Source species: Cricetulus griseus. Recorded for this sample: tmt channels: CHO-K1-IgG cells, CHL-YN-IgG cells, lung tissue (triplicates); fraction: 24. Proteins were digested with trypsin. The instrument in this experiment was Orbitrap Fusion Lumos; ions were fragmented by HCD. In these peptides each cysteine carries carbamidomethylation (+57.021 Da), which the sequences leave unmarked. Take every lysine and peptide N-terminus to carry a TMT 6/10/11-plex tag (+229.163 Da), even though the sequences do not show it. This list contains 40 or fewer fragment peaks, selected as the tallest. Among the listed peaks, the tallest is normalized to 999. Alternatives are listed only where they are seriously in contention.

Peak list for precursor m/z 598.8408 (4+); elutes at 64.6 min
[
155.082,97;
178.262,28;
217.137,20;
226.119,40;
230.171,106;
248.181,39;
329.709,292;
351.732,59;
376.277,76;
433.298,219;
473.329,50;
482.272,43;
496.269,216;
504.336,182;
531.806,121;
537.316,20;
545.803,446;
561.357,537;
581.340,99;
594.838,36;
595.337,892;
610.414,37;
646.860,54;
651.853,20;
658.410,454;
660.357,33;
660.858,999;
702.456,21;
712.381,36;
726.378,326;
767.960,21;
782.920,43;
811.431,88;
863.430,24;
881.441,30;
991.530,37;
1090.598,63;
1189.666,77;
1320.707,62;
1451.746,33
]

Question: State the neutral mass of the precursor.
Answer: In daltons, 2391.334, from (m/z − 1.00728) × 4.

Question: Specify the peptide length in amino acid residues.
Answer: 16 residues.

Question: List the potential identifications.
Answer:
- KDCEVVMMIGLPGAGK: 99%

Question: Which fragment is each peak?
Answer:
int PG	155.082
int PGA	226.119
tag ion	230.171
y5^2	329.709
b2^2	351.732
y1	376.277
y2	433.298
b4^2	496.269
y3	504.336
b5^2	545.803
y4	561.357
b6^2	595.337
b7-H2O^2	651.853
y5	658.410
b7^2	660.858
b2	702.456
b8^2	726.378
b9^2	782.920
b10^2	811.431
b4	991.530
b5	1090.598
b6	1189.666
b7	1320.707
b8	1451.746

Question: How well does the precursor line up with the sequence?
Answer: Computed m/z 598.8397, giving +1.8 ppm error.

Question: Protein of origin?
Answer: Heterogeneous nuclear ribonucleoprotein U (Hnrnpu, A0A8C2MT42), residues 486 to 501; the same sequence is also encoded elsewhere (other genes: 1).